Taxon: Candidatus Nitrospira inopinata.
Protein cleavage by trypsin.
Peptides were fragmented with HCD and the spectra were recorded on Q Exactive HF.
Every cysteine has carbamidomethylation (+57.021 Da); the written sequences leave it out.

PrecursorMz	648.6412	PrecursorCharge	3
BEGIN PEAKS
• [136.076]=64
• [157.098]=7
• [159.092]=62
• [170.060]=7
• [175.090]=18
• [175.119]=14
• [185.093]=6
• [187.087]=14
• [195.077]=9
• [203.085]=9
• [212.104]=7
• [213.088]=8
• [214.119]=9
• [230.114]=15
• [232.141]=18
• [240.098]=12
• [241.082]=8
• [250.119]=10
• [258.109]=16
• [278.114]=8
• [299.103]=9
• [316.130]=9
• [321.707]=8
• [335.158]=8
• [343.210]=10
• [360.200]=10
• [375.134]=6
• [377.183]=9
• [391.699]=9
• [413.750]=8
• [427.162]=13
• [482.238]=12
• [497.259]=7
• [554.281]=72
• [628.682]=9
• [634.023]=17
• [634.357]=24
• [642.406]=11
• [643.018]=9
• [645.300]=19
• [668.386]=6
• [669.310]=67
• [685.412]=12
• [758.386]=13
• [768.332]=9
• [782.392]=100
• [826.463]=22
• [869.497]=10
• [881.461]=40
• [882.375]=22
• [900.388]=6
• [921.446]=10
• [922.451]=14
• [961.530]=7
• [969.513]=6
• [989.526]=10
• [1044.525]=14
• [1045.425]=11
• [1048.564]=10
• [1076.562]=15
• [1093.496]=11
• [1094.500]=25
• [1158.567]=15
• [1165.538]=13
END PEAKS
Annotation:
  175.119 y1 +R
  360.200 y3 +NA
  497.259 y4 +H
  554.281 y5 +G
  669.310 y6 +D
  335.158 y6++
  782.392 y7 +I
  391.699 y7++
  881.461 y8 +V
  1044.525 y9 +Y
  1158.567 y10 +N
  258.109 b2 +QE
  900.388 b8
  240.098 b2-H2O
  241.082 b2-NH3
  427.162 b3-NH3
  768.332 b7-H2O
  882.375 b8-H2O
  230.114 a2
  157.098 int(GV)
  214.119 int(VN)
  250.119 int(NY-CO)
  278.114 int(NY)
  316.130 int(EW)
  377.183 int(VNY)
  136.076 imm. Y
  159.092 imm. W
Candidates: {"QEWEGGVNYVIDGHNAR": "99%"}
Elemental formula: C84H122N26O28; Theoretical neutral mass: 1942.8922 Da; Precursor error: +4.9 ppm; Intensity explained: 59%; Bond coverage: 10 of 16; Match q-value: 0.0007; Observed mass: 1942.902 Da